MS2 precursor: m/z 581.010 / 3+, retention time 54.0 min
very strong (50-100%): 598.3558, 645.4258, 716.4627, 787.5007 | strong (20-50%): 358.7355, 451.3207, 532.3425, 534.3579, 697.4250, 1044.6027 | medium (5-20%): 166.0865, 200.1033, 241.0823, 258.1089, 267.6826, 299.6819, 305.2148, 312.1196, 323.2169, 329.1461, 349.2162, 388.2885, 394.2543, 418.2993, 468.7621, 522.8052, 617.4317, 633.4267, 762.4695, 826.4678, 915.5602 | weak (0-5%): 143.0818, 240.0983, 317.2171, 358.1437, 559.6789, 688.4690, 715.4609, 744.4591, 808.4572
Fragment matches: 716.46 is b5+, 645.43 is b4+, 598.36 is y2+, 787.50 is b6+, 451.32 is y1+, 534.36 is y2-CH4SO+, 697.43 is y3+, 532.34 is b3+, 1044.60 is b8+, 200.10 is int. AQ, 633.43 is y3-CH4SO+, 826.47 is y4+, 258.11 is int. QE, 915.56 is b7+, 299.68 is y2++, 418.30 is b1+, 267.68 is y2-CH4SO++, 762.47 is y4-CH4SO+, 349.22 is y3++, 617.43 is a4+, 329.15 is int. AQE, 468.76 is y5-H2O++, 305.21 is cleaved tag, 808.46 is y4-H2O+, 240.10 is int. QE-H2O, 143.08 is int. AA, 317.22 is y3-CH4SO++, 688.47 is a5+, 559.68 is precursor-CH4SO+++
Interpretation: (tmtpro)-IGGLAAQEVM(ox)K(tmtpro) (confidence 0.99)
Modified residues: a TMTpro tag on the N-terminus, oxidation on M10 and a TMTpro tag on K11; Chemical formula: C64[13C]14H135N15[15N]4O22S; Intensity explained: 85%; Bond coverage: 9 of 10; Taxon: Mus musculus; Measured neutral mass: 1740.008 Da; Order taken from the database: none

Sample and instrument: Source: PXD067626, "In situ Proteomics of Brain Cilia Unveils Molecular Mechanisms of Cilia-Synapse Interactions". organism=Mus musculus. Sample conditions: extract: streptavidin-enriched biotinylated proteins; fraction: fraction 7. Protein cleavage by trypsin. MS/MS fragmentation: HCD.